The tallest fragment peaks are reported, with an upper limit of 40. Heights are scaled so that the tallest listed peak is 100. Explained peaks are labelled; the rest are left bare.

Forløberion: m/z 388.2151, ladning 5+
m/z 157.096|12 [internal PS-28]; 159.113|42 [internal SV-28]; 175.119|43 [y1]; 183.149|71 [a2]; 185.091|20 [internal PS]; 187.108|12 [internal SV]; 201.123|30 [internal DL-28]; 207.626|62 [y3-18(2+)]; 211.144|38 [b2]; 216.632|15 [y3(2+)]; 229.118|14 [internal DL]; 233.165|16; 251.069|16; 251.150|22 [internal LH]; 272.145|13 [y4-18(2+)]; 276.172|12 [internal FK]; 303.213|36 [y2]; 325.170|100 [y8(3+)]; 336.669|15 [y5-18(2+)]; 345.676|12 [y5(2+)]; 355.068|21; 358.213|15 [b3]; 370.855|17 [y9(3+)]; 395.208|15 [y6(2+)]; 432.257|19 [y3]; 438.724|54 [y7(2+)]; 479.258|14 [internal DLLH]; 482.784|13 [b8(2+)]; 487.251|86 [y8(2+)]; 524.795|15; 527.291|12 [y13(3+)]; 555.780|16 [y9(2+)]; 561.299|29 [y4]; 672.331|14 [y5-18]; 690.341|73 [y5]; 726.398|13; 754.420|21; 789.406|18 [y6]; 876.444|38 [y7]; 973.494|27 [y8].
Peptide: PLFKDLLHPSVEEEKR, secure, 99%
Chemical formula: C88H141N23O26 | Calculated mass: 1936.0418 Da | Explained intensity: 91% | Bonds covered: 11 of 15 | From protein: 40S ribosomal protein S27 (pdam_00016756, A0A3M6TBX6) | Observed mass: 1936.039 Da

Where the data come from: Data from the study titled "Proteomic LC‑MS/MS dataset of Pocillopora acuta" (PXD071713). Species sampled: Pocillopora acuta. The study asks which coral proteins change at the onset of metamorphosis, from swimming planula to the metamorphosis-committed settler (stage 4). Pools of larvae from distinct brooding Pocillopora acuta parent colonies were sampled at both stages to consider maternal carry-over effects. Sample conditions: material: whole larvae (pool of 10); time: planula larva. Proteins were proteolysed with trypsin. Mass spectrometer: Q Exactive HF. Fragmentation method: HCD.